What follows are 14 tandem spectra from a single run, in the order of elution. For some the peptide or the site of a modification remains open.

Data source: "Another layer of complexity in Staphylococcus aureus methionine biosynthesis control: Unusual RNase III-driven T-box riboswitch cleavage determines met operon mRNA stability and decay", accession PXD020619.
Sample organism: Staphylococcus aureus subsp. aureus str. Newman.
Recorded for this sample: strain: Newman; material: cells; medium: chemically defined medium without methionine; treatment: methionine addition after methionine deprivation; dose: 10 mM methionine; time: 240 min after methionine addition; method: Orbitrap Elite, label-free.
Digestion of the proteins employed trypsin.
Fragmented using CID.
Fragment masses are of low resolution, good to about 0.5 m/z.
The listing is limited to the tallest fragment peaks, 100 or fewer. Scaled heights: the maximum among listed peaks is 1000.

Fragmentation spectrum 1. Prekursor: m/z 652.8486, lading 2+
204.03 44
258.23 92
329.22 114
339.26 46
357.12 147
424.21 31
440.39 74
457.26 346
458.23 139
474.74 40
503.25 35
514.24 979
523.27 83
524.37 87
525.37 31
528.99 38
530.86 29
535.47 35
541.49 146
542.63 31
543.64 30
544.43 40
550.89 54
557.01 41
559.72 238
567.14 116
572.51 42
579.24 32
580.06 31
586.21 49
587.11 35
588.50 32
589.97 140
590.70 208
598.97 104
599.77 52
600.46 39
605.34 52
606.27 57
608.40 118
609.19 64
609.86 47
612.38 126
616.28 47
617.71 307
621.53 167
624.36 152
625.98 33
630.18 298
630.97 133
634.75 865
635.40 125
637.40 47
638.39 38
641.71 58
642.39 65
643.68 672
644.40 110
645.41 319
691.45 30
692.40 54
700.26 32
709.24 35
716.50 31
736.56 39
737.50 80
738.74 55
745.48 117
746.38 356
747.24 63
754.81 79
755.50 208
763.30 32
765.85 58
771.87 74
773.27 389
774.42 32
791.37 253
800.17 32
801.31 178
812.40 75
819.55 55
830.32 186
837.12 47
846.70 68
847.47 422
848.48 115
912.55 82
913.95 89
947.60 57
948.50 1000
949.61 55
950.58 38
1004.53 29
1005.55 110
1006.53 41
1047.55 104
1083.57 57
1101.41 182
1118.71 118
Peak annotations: none made
Top hit: no confident match

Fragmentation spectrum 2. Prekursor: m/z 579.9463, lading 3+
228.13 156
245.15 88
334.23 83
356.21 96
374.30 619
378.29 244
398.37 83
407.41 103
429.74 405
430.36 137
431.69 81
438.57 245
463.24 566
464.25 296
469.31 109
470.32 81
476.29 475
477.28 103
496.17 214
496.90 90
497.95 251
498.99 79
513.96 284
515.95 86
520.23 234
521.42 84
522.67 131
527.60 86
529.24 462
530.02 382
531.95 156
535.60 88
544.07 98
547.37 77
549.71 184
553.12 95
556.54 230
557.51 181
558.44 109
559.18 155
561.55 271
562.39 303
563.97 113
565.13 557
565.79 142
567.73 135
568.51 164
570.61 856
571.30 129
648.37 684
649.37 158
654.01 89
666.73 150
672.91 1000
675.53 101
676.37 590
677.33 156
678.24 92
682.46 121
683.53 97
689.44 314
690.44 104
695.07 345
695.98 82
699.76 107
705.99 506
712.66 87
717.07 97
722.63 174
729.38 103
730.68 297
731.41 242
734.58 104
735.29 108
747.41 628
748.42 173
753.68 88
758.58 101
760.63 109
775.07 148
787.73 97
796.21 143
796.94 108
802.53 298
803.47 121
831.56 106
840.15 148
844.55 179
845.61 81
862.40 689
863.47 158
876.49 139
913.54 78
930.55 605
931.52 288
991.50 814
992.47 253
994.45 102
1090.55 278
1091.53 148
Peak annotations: 463.24: y4 | 648.37: y5 | 876.49: y7 | 991.50: y8 | 531.95: y9 2+ | 529.24: b4 | 676.37: b5 | 862.40: b7 | 431.69: b7 2+ | 1090.55: b9 | 374.30: b6 2+ or y6 2+ | 496.17: b8 2+ or y8 2+ | 729.38: b6-H2O or y6-H2O | 747.41: y6 or b6 | 649.37: y5 isotope | 677.33: b5 isotope | 863.47: b7 isotope | 992.47: y8 isotope | 1091.53: b9 isotope
Top hit: REENFADEVK(cam)GQMK
Confidence: 65%
Close rivals: REENFADEVKGQM(cam)K (10%)

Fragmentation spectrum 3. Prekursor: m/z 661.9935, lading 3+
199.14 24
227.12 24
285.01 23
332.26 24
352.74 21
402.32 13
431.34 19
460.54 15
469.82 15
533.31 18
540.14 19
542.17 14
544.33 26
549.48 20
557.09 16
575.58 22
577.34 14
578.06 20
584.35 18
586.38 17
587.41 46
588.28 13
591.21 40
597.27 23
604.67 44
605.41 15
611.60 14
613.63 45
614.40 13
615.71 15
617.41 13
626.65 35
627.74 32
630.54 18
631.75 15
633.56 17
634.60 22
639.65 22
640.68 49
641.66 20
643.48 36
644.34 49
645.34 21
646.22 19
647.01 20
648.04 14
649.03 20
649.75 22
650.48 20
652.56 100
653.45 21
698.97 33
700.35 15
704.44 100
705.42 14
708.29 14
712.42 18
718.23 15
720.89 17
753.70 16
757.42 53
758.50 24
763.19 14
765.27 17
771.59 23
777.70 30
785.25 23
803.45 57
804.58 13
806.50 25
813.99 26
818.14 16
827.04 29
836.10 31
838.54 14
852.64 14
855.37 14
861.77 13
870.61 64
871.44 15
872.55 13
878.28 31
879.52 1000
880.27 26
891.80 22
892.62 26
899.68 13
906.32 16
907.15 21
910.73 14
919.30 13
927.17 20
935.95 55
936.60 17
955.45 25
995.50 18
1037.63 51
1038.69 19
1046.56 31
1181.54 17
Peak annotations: 332.26: y3 | 544.33: y5 | 704.44: y6 | 803.45: y7 | 1046.56: y9 | 771.59: y13 2+ | 836.10: y14 2+ | 879.52: y15 2+ | 935.95: y16 2+ | 227.12: b2 | 199.14: a2 | 705.42: y6 isotope | 804.58: y7 isotope
Top hit: IISEQHDN(deam)GWVC(cam)LVGQK
Confidence: 95%
Close rivals: none

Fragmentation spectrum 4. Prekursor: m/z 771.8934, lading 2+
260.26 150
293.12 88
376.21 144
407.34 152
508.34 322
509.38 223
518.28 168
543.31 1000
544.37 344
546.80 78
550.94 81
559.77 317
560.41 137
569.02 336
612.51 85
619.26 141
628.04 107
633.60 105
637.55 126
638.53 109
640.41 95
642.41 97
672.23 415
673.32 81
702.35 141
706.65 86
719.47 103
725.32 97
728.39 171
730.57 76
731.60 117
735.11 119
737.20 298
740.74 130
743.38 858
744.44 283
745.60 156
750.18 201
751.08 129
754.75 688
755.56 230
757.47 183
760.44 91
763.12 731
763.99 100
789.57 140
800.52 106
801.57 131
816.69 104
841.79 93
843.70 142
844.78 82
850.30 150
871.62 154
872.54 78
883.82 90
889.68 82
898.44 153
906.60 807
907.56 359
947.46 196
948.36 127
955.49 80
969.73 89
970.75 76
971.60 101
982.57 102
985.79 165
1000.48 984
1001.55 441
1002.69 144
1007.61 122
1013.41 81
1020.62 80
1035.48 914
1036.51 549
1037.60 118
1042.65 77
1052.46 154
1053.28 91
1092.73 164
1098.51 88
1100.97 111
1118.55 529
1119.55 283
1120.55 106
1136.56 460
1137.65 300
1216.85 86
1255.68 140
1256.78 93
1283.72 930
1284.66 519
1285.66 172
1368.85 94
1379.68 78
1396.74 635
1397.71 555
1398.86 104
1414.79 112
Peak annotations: 260.26: y2 | 407.34: y3 | 508.34: y4 | 800.52: y6 | 871.62: y7 | 1000.48: y8 | 543.31: b4 | 672.23: b5 | 743.38: b6 | 1035.48: b8 | 1136.56: b9 | 569.02: b9 2+ | 1283.72: b10 | 1396.74: b11 | 1098.51: y9-NH3 | 725.32: b6-H2O | 1118.55: b9-H2O | 1379.68: b11-NH3 | 763.12: precursor-H2O 2+ | 544.37: b4 isotope | 673.32: b5 isotope | 744.44: b6 isotope | 872.54: y7 isotope | 1001.55: y8 isotope | 1036.51: b8 isotope | 1137.65: b9 isotope | 1284.66: b10 isotope | 1397.71: b11 isotope
Top hit: (cam)-RITDEAYETFLK
Confidence: 40%
Close rivals: RITD(cam)EAYETFLK (15%)

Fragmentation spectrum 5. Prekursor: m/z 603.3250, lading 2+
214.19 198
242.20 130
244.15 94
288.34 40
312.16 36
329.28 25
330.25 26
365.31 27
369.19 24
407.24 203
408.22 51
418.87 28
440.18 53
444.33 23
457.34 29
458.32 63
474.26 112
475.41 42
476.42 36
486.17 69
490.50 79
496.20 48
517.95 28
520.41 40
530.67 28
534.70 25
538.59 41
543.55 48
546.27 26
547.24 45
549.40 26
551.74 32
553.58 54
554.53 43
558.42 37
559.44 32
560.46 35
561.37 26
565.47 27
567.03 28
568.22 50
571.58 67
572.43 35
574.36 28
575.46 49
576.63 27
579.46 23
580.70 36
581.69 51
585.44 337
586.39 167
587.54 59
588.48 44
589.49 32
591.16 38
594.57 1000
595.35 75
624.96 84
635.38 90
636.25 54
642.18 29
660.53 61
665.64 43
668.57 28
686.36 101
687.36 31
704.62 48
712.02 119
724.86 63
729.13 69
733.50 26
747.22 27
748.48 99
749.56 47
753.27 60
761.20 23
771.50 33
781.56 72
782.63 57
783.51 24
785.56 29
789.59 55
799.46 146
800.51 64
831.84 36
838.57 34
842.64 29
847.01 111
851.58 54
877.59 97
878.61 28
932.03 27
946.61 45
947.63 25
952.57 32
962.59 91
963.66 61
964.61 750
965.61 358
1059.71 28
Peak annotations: 244.15: y2 | 407.24: y3 | 520.41: y4 | 635.38: y5 | 748.48: y6 | 877.59: y7 | 964.61: y8 | 242.20: b2 | 329.28: b3 | 458.32: b4 | 686.36: b6 | 799.46: b7 | 962.59: b8 | 440.18: b4-H2O | 781.56: b7-H2O | 214.19: a2 | 594.57: precursor-H2O 2+ | 408.22: y3 isotope | 687.36: b6 isotope | 749.56: y6 isotope | 800.51: b7 isotope | 878.61: y7 isotope | 963.66: b8 isotope | 965.61: y8 isotope
Top hit: (cam)-ALSELDIYPK
Confidence: 40%
Close rivals: none

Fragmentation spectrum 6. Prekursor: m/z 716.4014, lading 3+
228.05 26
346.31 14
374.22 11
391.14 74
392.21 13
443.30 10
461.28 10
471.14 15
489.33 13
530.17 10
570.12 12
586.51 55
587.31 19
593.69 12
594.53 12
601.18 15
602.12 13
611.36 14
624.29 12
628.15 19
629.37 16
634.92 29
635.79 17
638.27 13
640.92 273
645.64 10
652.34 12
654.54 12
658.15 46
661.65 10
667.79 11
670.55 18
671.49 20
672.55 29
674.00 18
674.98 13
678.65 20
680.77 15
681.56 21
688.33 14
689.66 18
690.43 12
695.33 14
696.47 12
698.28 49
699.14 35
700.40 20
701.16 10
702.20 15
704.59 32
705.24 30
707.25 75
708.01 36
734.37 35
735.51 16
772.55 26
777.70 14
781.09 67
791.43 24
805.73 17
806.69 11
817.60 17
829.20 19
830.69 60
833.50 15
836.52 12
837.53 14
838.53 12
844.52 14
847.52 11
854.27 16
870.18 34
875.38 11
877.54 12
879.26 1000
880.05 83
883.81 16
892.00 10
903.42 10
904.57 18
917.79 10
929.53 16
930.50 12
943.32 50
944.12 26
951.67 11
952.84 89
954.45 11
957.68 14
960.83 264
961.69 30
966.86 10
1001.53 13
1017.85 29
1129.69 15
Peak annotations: none made
Top hit: none found

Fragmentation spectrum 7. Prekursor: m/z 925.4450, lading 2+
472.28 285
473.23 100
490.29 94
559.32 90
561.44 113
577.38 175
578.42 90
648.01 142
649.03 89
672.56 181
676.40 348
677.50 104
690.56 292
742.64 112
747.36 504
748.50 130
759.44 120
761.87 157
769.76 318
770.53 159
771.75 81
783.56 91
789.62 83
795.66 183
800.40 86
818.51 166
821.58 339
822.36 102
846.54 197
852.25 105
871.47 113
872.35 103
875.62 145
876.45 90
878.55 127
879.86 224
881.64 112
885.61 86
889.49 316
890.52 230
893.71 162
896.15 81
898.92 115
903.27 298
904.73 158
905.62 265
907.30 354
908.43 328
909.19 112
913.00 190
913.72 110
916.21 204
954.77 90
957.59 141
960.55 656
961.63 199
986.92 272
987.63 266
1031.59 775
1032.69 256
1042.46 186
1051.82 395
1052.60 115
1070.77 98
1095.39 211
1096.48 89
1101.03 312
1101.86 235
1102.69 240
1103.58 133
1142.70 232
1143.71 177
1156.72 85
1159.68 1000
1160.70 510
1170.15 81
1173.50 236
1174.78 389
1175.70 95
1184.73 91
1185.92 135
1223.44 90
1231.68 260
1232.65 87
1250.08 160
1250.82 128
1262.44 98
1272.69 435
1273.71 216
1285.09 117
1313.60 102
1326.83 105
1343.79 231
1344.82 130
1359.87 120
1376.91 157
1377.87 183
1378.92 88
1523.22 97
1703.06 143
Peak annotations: 490.29: y4 | 561.44: y5 | 676.40: y6 | 747.36: y7 | 846.54: y8 | 1160.70: y11 | 577.38: b6 | 690.56: b7 | 818.51: b8 | 889.49: b9 | 1174.78: b12 | 1142.70: y11-H2O | 1326.83: y13-H2O | 559.32: b6-H2O | 672.56: b7-H2O | 800.40: b8-H2O | 987.63: b10-NH3 | 1156.72: b12-H2O | 1272.69: b13-NH3 | 1343.79: b14-NH3 | 578.42: b6 isotope | 677.50: y6 isotope | 748.50: y7 isotope | 890.52: b9 isotope | 1143.71: y11-H2O isotope | 1175.70: b12 isotope
Top hit: GVDSFAIQAN(deam)VADADEVK
Confidence: 50%
Close rivals: GVDSFAIQANVADADEVK at M+1 (45%)

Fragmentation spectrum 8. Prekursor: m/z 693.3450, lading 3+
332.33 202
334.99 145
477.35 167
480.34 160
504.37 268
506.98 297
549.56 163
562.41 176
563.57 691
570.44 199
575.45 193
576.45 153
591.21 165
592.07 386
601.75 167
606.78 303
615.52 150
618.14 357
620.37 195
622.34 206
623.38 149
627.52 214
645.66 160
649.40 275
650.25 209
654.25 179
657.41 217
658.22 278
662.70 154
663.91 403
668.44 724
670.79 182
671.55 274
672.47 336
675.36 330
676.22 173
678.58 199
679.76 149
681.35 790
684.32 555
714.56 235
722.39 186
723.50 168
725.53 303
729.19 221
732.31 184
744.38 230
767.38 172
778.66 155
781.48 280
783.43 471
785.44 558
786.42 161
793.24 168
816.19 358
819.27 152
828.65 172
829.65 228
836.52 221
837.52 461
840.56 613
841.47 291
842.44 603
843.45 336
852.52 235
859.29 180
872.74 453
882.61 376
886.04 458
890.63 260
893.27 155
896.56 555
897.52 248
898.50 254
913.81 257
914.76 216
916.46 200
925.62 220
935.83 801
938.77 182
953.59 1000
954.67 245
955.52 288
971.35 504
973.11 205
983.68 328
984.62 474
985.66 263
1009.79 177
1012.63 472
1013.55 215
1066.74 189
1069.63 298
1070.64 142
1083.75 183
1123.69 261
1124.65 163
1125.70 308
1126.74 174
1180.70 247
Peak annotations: 332.33: y2 | 562.41: y4 | 725.53: y5 | 840.56: y6 | 953.59: y7 | 1066.74: y8 | 1180.70: y9 | 828.65: y13 2+ | 886.04: y14 2+ | 935.83: y15 2+ | 971.35: y16 2+ | 570.44: b5 | 657.41: b6 | 785.44: b7 | 898.50: b8 | 1012.63: b9 | 506.98: b9 2+ | 1125.70: b10 | 563.57: b10 2+ | 591.21: y9 2+ or y14 3+ | 786.42: b7 isotope | 841.47: y6 isotope | 954.67: y7 isotope | 1013.55: b9 isotope | 1126.74: b10 isotope
Top hit: HAVDFSQINILDYDDK(cam)K
Confidence: 45%
Close rivals: HAVDFSQINILD(cam)YDDKK (15%); HAVDFSQINILDYDD(cam)KK (5%)

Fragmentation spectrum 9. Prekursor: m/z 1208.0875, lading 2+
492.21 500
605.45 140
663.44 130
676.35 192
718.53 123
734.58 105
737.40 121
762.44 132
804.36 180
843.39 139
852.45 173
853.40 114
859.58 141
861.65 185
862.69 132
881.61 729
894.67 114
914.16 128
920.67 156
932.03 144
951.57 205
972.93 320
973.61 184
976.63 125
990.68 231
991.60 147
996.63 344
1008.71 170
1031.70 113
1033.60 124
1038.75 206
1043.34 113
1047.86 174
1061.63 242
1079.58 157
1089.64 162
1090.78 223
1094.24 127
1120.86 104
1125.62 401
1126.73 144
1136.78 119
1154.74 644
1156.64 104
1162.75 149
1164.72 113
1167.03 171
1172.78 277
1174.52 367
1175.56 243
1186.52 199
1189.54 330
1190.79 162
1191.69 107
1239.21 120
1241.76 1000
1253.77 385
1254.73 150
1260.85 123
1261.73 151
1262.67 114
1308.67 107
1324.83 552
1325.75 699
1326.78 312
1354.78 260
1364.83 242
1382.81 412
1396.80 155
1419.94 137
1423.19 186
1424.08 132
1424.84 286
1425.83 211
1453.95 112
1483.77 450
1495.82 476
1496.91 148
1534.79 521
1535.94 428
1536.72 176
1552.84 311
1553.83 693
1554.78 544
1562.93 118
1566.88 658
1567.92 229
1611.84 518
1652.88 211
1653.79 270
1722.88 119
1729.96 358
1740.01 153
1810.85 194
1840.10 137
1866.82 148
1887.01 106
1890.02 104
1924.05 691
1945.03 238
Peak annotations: 1154.74: y9 | 1241.76: y10 | 1354.78: y11 | 1483.77: y12 | 1554.78: y13 | 1611.84: y14 | 1740.01: y15 | 1887.01: y16 | 972.93: y17 2+ | 1094.24: y20 2+ | 676.35: b7 | 804.36: b8 | 1174.52: b12 | 1722.88: y15-NH3 | 843.39: b9-H2O | 1175.56: b12 isotope
Top hit: LDAGDGFQGAEISPYYD(cam)SLLVK
Confidence: 55%
Close rivals: LDAGDGFQGAEISPYYDSLLVK(cam) (15%)

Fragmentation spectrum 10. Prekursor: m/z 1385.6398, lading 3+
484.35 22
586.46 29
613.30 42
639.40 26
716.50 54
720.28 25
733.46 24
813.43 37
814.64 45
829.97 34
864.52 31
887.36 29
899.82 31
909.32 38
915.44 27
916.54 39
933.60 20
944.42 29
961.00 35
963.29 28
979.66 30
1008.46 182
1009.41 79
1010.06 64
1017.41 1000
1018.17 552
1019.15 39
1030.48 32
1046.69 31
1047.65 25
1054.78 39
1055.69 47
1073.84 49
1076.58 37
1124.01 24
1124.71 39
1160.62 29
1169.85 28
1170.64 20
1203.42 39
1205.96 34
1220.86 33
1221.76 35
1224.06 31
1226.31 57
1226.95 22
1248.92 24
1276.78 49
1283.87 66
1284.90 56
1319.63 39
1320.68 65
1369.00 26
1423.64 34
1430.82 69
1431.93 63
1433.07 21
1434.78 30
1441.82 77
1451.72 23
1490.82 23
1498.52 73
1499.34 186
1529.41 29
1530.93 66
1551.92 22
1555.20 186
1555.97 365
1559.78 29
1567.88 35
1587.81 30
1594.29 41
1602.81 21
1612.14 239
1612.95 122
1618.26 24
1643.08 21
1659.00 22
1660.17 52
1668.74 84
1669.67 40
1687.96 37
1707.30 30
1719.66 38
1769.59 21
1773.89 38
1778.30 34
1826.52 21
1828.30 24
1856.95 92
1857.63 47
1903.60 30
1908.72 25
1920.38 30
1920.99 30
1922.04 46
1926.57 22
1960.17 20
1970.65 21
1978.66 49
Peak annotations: 484.35: y4 | 613.30: y5 | 813.43: y7 | 1430.82: y12 | 1773.89: y15 | 1017.41: y17 2+ | 1124.71: y19 2+ | 1319.63: y23 2+ | 1555.20: y27 2+ | 1612.14: y28 2+ | 1668.74: y29 2+ | 1920.99: y33 2+ | 1008.46: y17-H2O 2+ | 1431.93: y12 isotope
Top hit: SNIEC(cam)DTLILDNESTSDTIPYN(deam)EVFNDQISLEHEAK
Confidence: 45%
Close rivals: SNIEC(cam)DTLILDNESTSDTIPYNEVFNDQ(deam)ISLEHEAK (30%); SNIEC(cam)DTLILDNESTSDTIPYNEVFN(deam)DQISLEHEAK (20%)

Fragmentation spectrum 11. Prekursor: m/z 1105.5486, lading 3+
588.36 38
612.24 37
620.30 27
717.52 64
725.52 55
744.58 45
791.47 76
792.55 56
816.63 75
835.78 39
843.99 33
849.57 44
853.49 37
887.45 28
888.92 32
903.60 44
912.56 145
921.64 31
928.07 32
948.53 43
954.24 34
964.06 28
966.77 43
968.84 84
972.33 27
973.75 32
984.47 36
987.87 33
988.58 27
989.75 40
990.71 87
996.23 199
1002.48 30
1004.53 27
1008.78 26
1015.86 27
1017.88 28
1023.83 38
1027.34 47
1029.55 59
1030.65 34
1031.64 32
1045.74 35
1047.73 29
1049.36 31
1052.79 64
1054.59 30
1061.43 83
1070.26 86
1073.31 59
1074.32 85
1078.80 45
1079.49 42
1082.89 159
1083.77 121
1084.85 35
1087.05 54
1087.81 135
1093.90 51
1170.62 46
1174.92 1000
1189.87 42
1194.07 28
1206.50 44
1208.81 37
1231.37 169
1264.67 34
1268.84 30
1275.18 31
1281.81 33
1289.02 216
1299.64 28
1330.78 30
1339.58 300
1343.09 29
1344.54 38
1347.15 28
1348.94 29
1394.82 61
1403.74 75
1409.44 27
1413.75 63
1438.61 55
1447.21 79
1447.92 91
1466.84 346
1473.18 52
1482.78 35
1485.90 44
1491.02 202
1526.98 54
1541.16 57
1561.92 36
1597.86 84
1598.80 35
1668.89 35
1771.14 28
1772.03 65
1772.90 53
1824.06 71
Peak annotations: 725.52: y7 | 1174.92: y21 2+ | 1231.37: y22 2+ | 1289.02: y23 2+ | 1339.58: y24 2+ | 1403.74: y25 2+ | 1447.21: y26 2+ | 1491.02: y27 2+
Top hit: AYVSSETDIPFYAEAFGIREENVVPTGVPR at M+1
Confidence: 40%
Close rivals: AYVSSETDIPFYAEAFGIREEN(deam)VVPTGVPR (35%)

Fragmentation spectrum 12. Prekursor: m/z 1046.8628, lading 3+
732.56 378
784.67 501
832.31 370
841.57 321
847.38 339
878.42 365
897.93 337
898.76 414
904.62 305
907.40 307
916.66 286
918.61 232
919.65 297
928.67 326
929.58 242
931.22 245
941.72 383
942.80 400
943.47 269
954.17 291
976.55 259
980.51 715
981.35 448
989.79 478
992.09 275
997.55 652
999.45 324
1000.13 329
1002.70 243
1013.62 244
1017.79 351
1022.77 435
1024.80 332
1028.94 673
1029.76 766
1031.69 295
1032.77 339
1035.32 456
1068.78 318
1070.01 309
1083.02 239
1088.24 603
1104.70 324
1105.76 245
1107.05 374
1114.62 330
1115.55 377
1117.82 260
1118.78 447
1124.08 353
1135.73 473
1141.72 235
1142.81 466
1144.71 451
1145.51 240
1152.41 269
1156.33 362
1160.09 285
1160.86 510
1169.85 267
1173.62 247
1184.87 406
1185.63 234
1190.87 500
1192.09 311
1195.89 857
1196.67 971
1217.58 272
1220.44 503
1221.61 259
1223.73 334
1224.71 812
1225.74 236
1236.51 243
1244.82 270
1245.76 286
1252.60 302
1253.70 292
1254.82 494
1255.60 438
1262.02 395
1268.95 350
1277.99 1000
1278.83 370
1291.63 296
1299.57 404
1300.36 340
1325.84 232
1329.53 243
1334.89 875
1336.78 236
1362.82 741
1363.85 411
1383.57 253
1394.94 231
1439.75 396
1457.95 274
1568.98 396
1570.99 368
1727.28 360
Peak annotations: 928.67: y8 | 1114.62: y10 | 784.67: y14 2+ | 907.40: y16 2+ | 942.80: y17 2+ | 999.45: y18 2+ | 1220.44: y22 2+ | 1141.72: b10 | 1254.82: b11 | 1291.63: b24-H2O 2+ | 841.57: y7 or y15 2+ | 929.58: y8 isotope
Top hit: LKNDEVSELILAMNPNLEGESTAMYISR at M+1
Confidence: 10%
Close rivals: LKNDEVSELILAMNPN(deam)LEGESTAMYISR (10%); LKSDEVNELILAMNPNLEGESTAMYISR at M+1 (10%)

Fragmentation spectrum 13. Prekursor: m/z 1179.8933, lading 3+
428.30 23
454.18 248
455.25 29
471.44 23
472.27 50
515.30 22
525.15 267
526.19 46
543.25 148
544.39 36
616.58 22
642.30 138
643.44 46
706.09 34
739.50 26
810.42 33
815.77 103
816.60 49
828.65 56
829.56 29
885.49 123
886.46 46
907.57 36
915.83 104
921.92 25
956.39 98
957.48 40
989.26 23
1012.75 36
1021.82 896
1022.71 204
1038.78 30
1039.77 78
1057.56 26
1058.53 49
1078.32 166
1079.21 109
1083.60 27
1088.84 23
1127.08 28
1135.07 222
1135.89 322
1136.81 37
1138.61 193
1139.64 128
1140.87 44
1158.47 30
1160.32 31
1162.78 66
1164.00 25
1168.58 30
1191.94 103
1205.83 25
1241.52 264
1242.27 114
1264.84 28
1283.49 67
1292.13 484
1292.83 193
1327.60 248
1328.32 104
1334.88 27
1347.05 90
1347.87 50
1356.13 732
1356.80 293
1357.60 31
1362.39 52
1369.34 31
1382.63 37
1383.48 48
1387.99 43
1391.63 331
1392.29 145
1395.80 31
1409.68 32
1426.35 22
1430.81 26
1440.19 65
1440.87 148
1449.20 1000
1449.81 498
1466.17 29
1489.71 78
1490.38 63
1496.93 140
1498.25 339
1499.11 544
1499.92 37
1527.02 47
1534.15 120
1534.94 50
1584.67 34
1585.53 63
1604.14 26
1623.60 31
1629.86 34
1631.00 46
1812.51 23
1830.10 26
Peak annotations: 907.57: y7 | 1409.68: y11 | 1629.86: y13 | 815.77: y13 2+ | 1830.10: y15 | 915.83: y15 2+ | 1021.82: y17 2+ | 1078.32: y18 2+ | 1135.07: y19 2+ | 1191.94: y20 2+ | 1241.52: y21 2+ | 1292.13: y22 2+ | 1327.60: y23 2+ | 1356.13: y24 2+ | 1391.63: y25 2+ | 1534.15: y28 2+ | 472.27: b4 | 543.25: b5 | 642.30: b6 | 885.49: b9 | 956.39: b10 | 1057.56: b11 | 1496.93: b15 | 525.15: b5-H2O | 810.42: b8-H2O | 1138.61: b12-H2O | 454.18: b4-H2O or y7 2+ | 1347.05: y24-H2O 2+ or y24-NH3 2+ | 643.44: b6 isotope | 886.46: b9 isotope | 957.48: b10 isotope | 1139.64: b12-H2O isotope
Top hit: C(cam)VQ(-nh3)TAVDAGATVINIPDTVGYSYHDEYAHIFK
Confidence: 70%
Close rivals: none

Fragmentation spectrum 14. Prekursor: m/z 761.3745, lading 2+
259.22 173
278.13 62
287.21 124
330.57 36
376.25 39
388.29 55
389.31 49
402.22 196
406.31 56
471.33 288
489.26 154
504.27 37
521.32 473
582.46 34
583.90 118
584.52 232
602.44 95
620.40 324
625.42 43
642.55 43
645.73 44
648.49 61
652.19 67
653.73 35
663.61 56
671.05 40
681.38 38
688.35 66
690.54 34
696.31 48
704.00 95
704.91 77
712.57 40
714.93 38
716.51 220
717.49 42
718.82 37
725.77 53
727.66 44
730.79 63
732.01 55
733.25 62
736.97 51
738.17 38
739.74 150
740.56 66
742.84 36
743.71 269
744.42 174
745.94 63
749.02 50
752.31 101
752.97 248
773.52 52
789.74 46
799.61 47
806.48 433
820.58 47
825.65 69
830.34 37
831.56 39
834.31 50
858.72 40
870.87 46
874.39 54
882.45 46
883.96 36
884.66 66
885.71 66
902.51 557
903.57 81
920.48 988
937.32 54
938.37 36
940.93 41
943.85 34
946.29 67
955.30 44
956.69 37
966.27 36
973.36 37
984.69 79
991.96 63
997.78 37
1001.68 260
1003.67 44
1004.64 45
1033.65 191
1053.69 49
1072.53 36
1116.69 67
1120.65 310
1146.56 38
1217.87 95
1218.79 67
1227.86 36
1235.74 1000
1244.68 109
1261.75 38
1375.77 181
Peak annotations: 406.31: y3 | 521.32: y4 | 620.40: y5 | 806.48: y6 | 920.48: y7 | 1033.65: y8 | 1120.65: y9 | 1235.74: y10 | 287.21: b2 | 402.22: b3 | 489.26: b4 | 602.44: b5 | 716.51: b6 | 902.51: b7 | 1001.68: b8 | 1116.69: b9 | 1244.68: b10 | 1375.77: b11 | 388.29: y3-H2O | 504.27: y4-NH3 | 471.33: b4-H2O | 584.52: b5-H2O | 259.22: a2 | 752.31: precursor-H2O 2+ | 717.49: b6 isotope | 903.57: b7 isotope
Top hit: (+26)-IFDSLNWVDQMK
Confidence: 80%
Close rivals: none